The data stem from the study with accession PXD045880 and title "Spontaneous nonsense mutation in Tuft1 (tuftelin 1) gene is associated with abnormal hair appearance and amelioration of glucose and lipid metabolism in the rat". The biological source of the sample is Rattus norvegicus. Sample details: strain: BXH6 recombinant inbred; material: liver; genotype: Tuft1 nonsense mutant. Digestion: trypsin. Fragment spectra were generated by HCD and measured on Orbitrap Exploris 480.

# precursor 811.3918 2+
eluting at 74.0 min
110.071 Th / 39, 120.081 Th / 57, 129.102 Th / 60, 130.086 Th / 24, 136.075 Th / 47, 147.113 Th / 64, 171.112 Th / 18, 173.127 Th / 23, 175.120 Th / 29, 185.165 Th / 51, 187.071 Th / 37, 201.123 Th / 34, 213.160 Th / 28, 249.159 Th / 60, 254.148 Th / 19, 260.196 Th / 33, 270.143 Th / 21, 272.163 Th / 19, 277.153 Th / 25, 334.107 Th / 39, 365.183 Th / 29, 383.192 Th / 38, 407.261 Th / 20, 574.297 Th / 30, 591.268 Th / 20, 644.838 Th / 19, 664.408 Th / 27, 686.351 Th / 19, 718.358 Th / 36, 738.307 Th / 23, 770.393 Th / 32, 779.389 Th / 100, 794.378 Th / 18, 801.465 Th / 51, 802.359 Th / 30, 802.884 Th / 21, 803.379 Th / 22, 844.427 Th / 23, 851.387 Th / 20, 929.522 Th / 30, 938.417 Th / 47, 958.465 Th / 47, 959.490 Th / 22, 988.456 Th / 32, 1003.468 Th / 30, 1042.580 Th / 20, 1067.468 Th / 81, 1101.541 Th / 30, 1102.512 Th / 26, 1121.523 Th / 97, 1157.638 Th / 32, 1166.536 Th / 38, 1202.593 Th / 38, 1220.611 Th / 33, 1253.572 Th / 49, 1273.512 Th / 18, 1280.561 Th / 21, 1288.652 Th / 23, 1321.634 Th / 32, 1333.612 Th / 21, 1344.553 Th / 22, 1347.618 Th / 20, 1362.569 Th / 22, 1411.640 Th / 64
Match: GEM(+15.99)MDLQHGSLFLK (almost certain, 98%)
Modified residues: oxidation on M3 | Theoretical neutral mass: 1620.7640 Da | Mass error: +3.1 ppm | Intensity explained: 35% | Bond coverage: 9 of 13 | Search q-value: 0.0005 | Precursor neutral mass: 1620.769 Da
What each peak is:
m/z 110.071: imm(H)
m/z 120.081: imm(F)
m/z 129.102: y1-H2O
m/z 130.086: y1-NH3
m/z 147.113: y1
m/z 187.071: b2
m/z 260.196: y2
m/z 334.107: b3
m/z 407.261: y3
m/z 644.838: y11++
m/z 664.408: y6
m/z 718.358: y12++
m/z 779.389: prec-CH4SO++
m/z 801.465: y7
m/z 802.884: prec-NH3++
m/z 803.379: prec-NH3++ isotope
m/z 929.522: y8
m/z 1157.638: y10
m/z 1288.652: y11
m/z 1344.553: b12-H2O
m/z 1362.569: b12